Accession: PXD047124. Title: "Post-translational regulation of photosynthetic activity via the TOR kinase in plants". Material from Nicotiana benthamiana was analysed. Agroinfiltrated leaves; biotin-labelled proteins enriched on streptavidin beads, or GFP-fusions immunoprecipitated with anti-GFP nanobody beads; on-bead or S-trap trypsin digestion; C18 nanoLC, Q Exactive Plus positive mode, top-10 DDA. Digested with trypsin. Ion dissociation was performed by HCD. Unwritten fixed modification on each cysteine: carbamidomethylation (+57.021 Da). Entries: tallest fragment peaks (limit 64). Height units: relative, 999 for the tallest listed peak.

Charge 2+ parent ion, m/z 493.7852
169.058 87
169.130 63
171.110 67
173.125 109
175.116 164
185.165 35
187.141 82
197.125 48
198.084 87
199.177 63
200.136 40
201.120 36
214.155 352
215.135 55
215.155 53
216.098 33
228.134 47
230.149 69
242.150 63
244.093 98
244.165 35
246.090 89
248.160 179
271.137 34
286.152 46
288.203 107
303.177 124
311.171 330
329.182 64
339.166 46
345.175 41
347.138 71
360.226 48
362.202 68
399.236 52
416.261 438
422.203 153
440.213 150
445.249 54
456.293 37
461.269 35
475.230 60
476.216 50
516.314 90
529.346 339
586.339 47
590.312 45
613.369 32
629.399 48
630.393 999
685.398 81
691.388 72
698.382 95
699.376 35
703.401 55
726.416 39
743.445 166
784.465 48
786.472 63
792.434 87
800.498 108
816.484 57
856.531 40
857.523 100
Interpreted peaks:
303.177,y(2) +QR
416.261,y(3) +L
529.346,y(4) +I
630.393,y(5) +T
800.498,y(7) +GI
857.523,y(8) +G
244.093,b(3) +EGG
286.152,y(2)-NH3
399.236,y(3)-NH3
613.369,y(5)-NH3
339.166,b(4)-H2O
440.213,b(5)-H2O
216.098,a(3)
214.155,LQ-CO internal
228.134,GGI internal
242.150,LQ internal
329.182,GGIT internal
Proposed peptide: EGGITILQR (high, 95%)
PTMs: none
Chemical formula: C42H75N13O14
Error: +0.2 ppm
Bonds covered: 7 of 8
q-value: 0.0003
Measured neutral mass: 985.556 Da